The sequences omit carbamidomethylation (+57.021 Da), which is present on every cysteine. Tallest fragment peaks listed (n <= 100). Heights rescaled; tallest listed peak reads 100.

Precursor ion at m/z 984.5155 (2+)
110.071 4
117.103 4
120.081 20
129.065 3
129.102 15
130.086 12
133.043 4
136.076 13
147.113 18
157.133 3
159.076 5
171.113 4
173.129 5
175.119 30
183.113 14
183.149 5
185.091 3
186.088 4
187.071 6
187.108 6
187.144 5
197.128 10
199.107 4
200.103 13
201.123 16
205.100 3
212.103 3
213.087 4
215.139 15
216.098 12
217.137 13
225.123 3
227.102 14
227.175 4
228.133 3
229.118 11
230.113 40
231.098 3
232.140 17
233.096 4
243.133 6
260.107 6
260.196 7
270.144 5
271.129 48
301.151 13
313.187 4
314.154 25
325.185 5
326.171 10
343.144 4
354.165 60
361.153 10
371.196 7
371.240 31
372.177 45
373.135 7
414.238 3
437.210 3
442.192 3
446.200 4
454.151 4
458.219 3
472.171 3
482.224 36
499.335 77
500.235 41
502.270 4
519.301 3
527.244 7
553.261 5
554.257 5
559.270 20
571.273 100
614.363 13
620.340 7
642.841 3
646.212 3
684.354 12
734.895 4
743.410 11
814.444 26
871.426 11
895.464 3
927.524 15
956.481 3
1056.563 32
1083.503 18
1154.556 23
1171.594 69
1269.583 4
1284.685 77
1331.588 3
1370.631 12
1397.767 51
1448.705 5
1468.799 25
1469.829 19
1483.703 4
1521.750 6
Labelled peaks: y_1 175.12; y_3 371.24; y_4 499.34; y_5 614.36; y_6 743.41; y_7 814.44; y_8 927.52; y_9 1056.56; y_10 1171.59; y_11 1284.69; y_11(2+) 642.84; y_12 1397.77; y_13 1468.80; y_13(2+) 734.90; b_2 271.13; b_3 372.18; b_4 500.24; b_5 571.27; b_6 684.35; y_10-NH3 1154.56; b_3-H2O 354.17; b_4-H2O 482.22; b_5-H2O 553.26; a_2 243.13; int(LT-CO) 187.14; int(PV) 197.13; int(QA) 200.10; int(LD-CO) 201.12; int(TQ-H2O) 212.10; int(LT) 215.14; int(LL) 227.18; int(LD) 229.12; int(TQ) 230.11; int(TQA) 301.15; int(QAL) 313.19; int(LTQA) 414.24
Match: [Formyl]-ELTQALLDELAEDKPVR
Confidence in the match: 90%
Mods: formylation on the N-terminus
Calculated mass: 1967.0211 Da
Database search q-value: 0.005
Observed mass: 1967.016 Da
Order not shown by the fragments: E1-L2, P15-V16

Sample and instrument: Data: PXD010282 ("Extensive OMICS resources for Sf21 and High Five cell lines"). The study covers Spodoptera frugiperda and Trichoplusia ni. Recorded for this sample: strain: Sf21; material: cells; extract: tryptic peptides, high pH reversed-phase prefractionated; method: MaxQuant Andromeda peak list, HCD FTMS. Proteolytic enzyme: trypsin. Multiply charged fragments may be listed at their singly charged m/z, since the data were charge-deconvoluted.